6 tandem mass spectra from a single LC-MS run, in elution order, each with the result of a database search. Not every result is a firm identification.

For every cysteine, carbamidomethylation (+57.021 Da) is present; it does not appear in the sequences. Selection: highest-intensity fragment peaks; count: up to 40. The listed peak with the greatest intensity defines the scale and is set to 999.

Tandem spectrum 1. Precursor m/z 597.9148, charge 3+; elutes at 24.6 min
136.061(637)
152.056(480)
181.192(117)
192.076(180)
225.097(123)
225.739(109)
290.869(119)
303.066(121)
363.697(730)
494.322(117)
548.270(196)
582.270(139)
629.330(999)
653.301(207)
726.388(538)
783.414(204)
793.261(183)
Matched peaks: b2 at 225.097, y8^2 at 363.697, y7 at 629.330, y8 at 726.388, y9 at 783.414
Peptide matches: {"HSSTGDS[Phospho]ADAGPPAAGSAR": "doubtful, 25%", "HSS[Phospho]TGDSADAGPPAAGSAR": "doubtful, 25%", "HSST[Phospho]GDSADAGPPAAGSAR": "doubtful, 10%"}
These differ only in where the modification sits.
Neutral mass: 1790.723 Da

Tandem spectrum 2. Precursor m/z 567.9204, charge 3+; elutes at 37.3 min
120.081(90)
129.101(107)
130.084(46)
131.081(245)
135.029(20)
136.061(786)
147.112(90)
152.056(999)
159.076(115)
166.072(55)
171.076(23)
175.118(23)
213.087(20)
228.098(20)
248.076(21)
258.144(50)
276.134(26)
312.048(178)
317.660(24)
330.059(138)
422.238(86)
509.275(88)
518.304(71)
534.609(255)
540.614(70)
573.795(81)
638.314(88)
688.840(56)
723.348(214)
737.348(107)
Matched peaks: imm(F) at 120.081, y1-H2O at 129.101, y1-NH3 at 130.084, a2 at 131.081, y1 at 147.112, b2 at 159.076, b3-H3PO4 at 228.098, y2-NH3 at 258.144, y5^2 at 317.660, y3 at 422.238, y8^2 at 509.275, y9^2 at 573.795, y10^2 at 638.314, y11^2 at 688.840, y12-H3PO4^2 at 723.348
Peptide matches: {"SAS[Phospho]TEELRNPDFQK": "fairly confident, 95%"}
Elemental formula: C68H109N20O29P | Calculated monoisotopic mass: 1700.7407 Da | Share of listed intensity explained: 33% | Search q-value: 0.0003 | From protein: KN motif and ankyrin repeat domain-containing protein 1 (KANK1, Q14678) | Residues: 879-892 | Neutral mass: 1700.739 Da

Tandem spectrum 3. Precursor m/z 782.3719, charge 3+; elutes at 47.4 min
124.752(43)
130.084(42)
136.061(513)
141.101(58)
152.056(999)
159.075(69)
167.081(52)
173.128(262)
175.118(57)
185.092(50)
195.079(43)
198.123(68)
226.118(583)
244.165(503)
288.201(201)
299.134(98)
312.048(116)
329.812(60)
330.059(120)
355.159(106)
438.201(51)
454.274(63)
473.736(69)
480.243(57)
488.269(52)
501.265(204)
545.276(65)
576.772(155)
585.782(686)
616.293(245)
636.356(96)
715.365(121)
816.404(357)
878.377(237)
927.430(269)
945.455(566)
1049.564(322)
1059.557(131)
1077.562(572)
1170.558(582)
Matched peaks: y1-NH3 at 130.084, b2 at 159.075, PS-H2O internal at 167.081, PS internal at 185.092, PQ-CO internal at 198.123, PQ internal at 226.118, y2 at 244.165, b4-H3PO4 at 299.134, PQE internal at 355.159, RIPS internal at 454.274, y4 at 501.265, y10-H2O^2 at 576.772, y10^2 at 585.782, y5 at 616.293, y6 at 715.365, y7 at 816.404, b8 at 878.377, y8-H2O at 927.430, y8 at 945.455, b11-H3PO4 at 1077.562, y10 at 1170.558
Peptide matches: {"ASAS[Phospho]PDRIPSLPQETVDQEPK": "fairly confident, 95%"}
Elemental formula: C96H158N27O39P | Calculated monoisotopic mass: 2344.0948 Da | Share of listed intensity explained: 63% | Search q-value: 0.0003 | From protein: Polycomb group protein ASXL1 (ASXL1, Q8IXJ9) | Residues: 500-520 | Neutral mass: 2344.094 Da

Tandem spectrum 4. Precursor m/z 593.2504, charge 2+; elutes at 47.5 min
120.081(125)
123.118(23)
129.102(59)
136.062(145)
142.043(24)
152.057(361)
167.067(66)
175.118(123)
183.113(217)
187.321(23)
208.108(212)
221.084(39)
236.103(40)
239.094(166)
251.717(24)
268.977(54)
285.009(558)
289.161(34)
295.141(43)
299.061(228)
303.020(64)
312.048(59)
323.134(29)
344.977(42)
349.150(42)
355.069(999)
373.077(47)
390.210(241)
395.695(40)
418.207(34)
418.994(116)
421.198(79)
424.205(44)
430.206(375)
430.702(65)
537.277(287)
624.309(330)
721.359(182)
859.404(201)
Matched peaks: imm(F) at 120.081, y1 at 175.118, a2 at 183.113, y2 at 289.161, y3 at 390.210, y7-H3PO4^2 at 395.695, y4 at 537.277, y5 at 624.309, y6 at 721.359
Peptide matches: {"[Gln->pyro-Glu]-QVSS[Phospho]PSFTNR": "fairly confident, 95%"}
Elemental formula: C47H73N14O20P | Calculated monoisotopic mass: 1184.4863 Da | Share of listed intensity explained: 27% | From protein: Leucine zipper protein 1 (LUZP1, Q86V48) | Residues: 420-429 | Neutral mass: 1184.486 Da

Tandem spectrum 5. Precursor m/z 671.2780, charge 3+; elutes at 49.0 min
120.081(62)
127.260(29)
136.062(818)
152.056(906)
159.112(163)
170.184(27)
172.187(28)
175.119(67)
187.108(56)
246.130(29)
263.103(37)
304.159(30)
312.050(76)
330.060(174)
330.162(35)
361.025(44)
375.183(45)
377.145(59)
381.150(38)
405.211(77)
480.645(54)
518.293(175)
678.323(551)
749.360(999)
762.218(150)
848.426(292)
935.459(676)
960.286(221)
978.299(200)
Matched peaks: VS-CO internal at 159.112, y1 at 175.119, VS internal at 187.108, y2 at 304.159, y6^2 at 375.183, y3 at 405.211, b9-H2O^2 at 480.645, y4 at 518.293, y5 at 678.323, y6 at 749.360, b7 at 762.218, y7 at 848.426, y8 at 935.459, b9-H2O at 960.286, b9 at 978.299
Peptide matches: {"KGS[Phospho]S[Phospho]GNASEVSVACLTER": "fairly confident, 95%"}
Elemental formula: C73H128N24O36P2S | Calculated monoisotopic mass: 2010.8119 Da | Share of listed intensity explained: 61% | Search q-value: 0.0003 | From protein: Cytospin-A (SPECC1L, Q69YQ0) | Residues: 382-399 | Neutral mass: 2010.812 Da

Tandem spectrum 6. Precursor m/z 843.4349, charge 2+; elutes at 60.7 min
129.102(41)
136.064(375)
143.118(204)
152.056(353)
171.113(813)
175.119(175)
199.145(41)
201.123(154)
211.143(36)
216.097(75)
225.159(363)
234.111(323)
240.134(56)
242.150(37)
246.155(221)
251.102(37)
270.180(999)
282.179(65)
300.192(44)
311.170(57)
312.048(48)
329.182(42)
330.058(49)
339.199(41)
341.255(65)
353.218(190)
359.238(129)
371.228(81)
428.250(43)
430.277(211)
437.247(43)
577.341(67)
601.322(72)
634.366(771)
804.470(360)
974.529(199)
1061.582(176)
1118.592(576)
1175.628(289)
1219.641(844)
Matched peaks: a2 at 143.118, b2 at 171.113, y1 at 175.119, VV internal at 199.145, VT internal at 201.123, y2 at 246.155, b3 at 270.180, VVT-H2O internal at 282.179, VVT internal at 300.192, y3 at 359.238, AVVT internal at 371.228, y4 at 430.277, y9-H3PO4^2 at 437.247, y5 at 577.341, y6 at 634.366, y8 at 804.470, y10-H3PO4 at 974.529, y11-H3PO4 at 1061.582, y12-H3PO4 at 1118.592, y13-H3PO4 at 1219.641
Peptide matches: {"VAVVTGSTS[Phospho]GIGFAIAR": "leaning, 65%", "VAVVTGST[Phospho]SGIGFAIAR": "doubtful, 20%", "VAVVTGS[Phospho]TSGIGFAIAR": "doubtful, 10%"}
These differ only in where the modification sits.
From protein: Dehydrogenase/reductase SDR family member 2, mitochondrial (DHRS2, Q13268) | Residues: 38-54 | Neutral mass: 1684.855 Da

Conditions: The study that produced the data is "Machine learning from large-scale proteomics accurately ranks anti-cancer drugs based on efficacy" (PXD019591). The sample originates from Homo sapiens. Sample conditions: material: cancer cell line. The protein sample was treated with trypsin for digestion. The mass spectrometer was Q Exactive Plus.